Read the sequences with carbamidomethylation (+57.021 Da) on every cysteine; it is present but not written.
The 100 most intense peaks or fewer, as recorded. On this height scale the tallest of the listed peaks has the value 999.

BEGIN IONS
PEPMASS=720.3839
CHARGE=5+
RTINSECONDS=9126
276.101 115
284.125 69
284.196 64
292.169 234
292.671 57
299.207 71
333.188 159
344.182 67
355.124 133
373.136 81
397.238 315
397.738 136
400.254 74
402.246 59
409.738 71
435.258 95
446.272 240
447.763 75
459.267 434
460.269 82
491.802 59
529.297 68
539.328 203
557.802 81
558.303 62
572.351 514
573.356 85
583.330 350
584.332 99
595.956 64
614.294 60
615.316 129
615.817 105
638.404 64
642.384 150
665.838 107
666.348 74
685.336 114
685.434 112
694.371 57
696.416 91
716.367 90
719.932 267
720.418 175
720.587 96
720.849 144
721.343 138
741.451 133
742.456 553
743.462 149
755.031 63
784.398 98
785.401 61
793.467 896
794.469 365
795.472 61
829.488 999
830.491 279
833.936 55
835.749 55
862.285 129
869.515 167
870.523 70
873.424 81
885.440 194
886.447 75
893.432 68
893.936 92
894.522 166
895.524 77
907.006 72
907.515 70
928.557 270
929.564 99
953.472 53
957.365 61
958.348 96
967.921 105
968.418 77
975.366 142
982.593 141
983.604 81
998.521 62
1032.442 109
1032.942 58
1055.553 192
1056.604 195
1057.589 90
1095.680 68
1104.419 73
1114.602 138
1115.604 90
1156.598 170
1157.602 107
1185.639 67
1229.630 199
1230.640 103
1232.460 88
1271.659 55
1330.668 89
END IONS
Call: LGKTEIVQLLLQHMAHPDAATTN[+0.9840]GYTPLHISAR - high
Bonds covered: 20 of 32
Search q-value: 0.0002
From protein: Ankyrin-2 (Ank2, Q8C8R3)
Residues: 507-539
Organism: Mus musculus
Neutral mass: 3596.883 Da
Identified fragments: y3 (333.188), y4 (446.272), y5 (583.330), y5^2+ (292.169), y6 (696.416), y7 (793.467), y7^2+ (397.238), y8 (894.522), y8^2+ (447.763), y9 (1057.589), y10 (1114.602), y10^2+ (557.802), y11 (1229.630), y11^2+ (615.316), y12 (1330.668), y12^2+ (665.838), y13^2+ (716.367), y17^2+ (893.432), y17^3+ (595.956), b3 (299.207), b4 (400.254), b5 (529.297), b6 (642.384), b7 (741.451), b8 (869.515), b8^2+ (435.258), b9 (982.593), b9^2+ (491.802), b10 (1095.680), b16^2+ (907.006), y18-17^2+ (953.472), b10-18^2+ (539.328), b15-18^2+ (829.488), internal-PDA (284.125), internal-TEI (344.182), y5^2+ M+1 (292.671), y7^2+ M+1 (397.738), y10^2+ M+1 (558.303), y5 M+1 (584.332), y11^2+ M+1 (615.817), y7 M+1 (794.469), y7 M+2 (795.472), b8 M+1 (870.523), y17^2+ M+1 (893.936), y8 M+1 (895.524), b16^2+ M+1 (907.515), b9 M+1 (983.604), y10 M+1 (1115.604), y11 M+1 (1230.640)

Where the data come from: The origin of the sample is Mus musculus. Sample details: genotype: wild type. For digestion, trypsin was used. MS/MS on Q Exactive Plus, fragmentation by HCD.